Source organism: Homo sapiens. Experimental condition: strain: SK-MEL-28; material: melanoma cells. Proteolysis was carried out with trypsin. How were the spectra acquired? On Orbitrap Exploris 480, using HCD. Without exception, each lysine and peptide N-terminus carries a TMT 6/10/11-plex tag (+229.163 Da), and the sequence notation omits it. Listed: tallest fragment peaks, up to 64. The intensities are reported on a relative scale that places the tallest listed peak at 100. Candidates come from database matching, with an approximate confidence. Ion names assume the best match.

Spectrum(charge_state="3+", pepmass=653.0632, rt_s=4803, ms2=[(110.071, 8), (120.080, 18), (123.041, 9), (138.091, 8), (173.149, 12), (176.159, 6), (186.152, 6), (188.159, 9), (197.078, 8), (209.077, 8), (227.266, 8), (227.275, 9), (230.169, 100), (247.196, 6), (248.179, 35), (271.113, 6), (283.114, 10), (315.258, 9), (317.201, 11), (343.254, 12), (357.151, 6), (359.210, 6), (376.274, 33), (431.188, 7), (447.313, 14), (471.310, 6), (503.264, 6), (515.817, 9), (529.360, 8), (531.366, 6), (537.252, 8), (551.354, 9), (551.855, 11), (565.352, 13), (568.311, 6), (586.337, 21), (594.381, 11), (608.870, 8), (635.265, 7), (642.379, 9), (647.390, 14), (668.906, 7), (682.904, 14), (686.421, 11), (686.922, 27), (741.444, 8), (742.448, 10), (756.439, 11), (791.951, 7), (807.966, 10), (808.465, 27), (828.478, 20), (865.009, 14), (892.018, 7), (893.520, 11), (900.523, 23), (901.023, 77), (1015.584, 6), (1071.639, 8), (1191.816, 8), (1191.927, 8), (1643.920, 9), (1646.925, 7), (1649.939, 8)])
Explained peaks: imm. F = 120.080 | cleaved tag = 230.169 | a1 = 315.258 | b1 = 343.254 | y1 = 376.274 | y2 = 447.313 | b2 = 471.310 | b5^2+ = 515.817 | b6^2+ = 565.352 | b3 = 586.337 | y3 = 594.381 | b7^2+ = 608.870 | precursor-NH3^3+ = 647.390 | y8^2+ = 686.421 | y4 = 741.444 | y10^2+ = 807.966 | y5 = 828.478
Possible identities:
#1 IQDKSVSFFAK [0.99]
PTMs: only the fixed ones
Monoisotopic mass: 1956.1653 Da
Matched intensity: 37%
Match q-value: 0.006
Species: Homo sapiens
Observed mass: 1956.168 Da
Residues whose order the peaks leave open: K4-S5